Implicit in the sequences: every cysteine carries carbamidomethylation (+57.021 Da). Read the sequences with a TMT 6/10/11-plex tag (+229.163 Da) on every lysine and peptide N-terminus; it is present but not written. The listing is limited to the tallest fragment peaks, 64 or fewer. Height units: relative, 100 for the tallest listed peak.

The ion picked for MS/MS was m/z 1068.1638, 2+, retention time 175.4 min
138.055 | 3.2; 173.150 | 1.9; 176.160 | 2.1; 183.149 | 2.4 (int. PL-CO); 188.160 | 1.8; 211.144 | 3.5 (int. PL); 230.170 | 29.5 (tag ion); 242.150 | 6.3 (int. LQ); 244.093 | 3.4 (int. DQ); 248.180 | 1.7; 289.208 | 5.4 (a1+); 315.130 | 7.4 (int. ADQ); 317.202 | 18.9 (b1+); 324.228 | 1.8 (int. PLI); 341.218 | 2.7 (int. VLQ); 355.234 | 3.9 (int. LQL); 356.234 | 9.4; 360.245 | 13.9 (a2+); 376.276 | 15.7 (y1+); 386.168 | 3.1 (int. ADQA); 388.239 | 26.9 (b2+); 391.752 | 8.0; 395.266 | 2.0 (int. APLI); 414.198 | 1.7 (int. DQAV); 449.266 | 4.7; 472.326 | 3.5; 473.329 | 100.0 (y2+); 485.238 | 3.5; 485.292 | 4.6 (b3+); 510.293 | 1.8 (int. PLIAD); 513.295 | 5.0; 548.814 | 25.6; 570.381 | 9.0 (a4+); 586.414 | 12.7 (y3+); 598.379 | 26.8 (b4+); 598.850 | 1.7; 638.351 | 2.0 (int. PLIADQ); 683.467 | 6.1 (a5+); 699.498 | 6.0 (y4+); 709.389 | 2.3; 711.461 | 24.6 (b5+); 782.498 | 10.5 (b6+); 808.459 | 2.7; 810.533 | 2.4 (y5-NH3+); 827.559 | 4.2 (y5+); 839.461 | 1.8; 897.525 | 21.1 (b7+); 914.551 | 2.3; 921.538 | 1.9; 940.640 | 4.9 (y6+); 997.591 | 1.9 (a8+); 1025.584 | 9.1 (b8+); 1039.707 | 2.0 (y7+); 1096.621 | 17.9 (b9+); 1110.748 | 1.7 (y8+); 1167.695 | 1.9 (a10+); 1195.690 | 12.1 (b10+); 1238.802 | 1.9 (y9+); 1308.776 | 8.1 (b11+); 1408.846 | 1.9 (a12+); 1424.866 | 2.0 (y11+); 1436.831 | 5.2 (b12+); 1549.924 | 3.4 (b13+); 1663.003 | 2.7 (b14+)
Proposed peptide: SAPLIADQAVLQLLPK 99%
Modifications: only the fixed ones; Formula: C93[13C]8H173N21[15N]2O26; Calculated monoisotopic mass: 2134.3131 Da; Share of listed intensity explained: 85%; Cleavages seen: 15 of 15; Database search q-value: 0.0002; From protein: Neutral cholesterol ester hydrolase 1 (NCEH1, Q6PIU2); Measured neutral mass: 2134.313 Da; Residues whose order the peaks leave open: none

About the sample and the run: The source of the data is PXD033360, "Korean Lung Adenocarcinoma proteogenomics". The specimen is from Homo sapiens. Recorded for this sample: material: lung tissue; clinical group: never-smoker lung adenocarcinoma without EGFR or ALK alteration; extract: tryptic peptides, high-pH reversed-phase fraction, global proteome; fraction: 19. For digestion, trypsin was used. Instrument used: Q Exactive. Fragmentation used: HCD.